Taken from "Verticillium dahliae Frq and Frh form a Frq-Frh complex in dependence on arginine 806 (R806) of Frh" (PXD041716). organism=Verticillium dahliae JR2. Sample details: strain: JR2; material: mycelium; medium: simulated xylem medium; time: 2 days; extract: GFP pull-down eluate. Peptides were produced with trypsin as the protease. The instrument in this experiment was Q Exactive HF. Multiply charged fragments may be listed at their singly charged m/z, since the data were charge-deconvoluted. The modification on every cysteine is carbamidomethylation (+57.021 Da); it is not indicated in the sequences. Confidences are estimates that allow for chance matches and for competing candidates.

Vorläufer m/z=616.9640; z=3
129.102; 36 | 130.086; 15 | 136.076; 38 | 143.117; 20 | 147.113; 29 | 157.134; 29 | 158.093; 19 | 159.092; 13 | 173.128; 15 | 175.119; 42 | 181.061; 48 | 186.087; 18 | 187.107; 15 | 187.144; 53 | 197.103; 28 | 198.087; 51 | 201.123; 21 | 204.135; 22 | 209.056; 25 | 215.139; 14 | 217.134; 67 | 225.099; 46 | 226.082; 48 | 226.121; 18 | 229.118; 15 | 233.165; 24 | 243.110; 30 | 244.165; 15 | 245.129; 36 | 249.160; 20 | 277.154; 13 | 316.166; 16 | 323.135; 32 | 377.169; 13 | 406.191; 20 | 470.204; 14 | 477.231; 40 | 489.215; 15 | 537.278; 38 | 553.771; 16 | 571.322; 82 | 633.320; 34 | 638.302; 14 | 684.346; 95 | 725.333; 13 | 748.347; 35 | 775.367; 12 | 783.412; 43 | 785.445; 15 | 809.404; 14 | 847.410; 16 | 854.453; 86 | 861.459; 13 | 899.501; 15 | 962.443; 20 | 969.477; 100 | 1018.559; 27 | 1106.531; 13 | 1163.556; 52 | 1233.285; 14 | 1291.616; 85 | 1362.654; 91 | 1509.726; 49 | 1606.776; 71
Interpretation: QNPFAGAGHDAVFNTFR - secure
Modifications: none
Calculated mass: 1847.8703 Da
Error: -0.1 ppm
Species: Verticillium dahliae
Observed mass: 1847.870 Da
Stretches of unproven order: Q1-N2, G6-A7, N14-F16
Explained peaks: y1+ 175.119; y4+ 537.278; y5+ 684.346; y6+ 783.412; y7+ 854.453; y8+ 969.477; y9+ 1106.531; y9++ 553.771; y10+ 1163.556; y12+ 1291.616; y13+ 1362.654; y14+ 1509.726; y15+ 1606.776; b2+ 243.110; y1-NH3+ 158.093; b2-H2O+ 225.099; b2-NH3+ 226.082; b3-NH3+ 323.135; b4-NH3+ 470.204; b8-H2O+ 725.333; b10-H2O++ 489.215; GAG internal 186.087; PF-CO internal 217.134; PF internal 245.129; PFA internal 316.166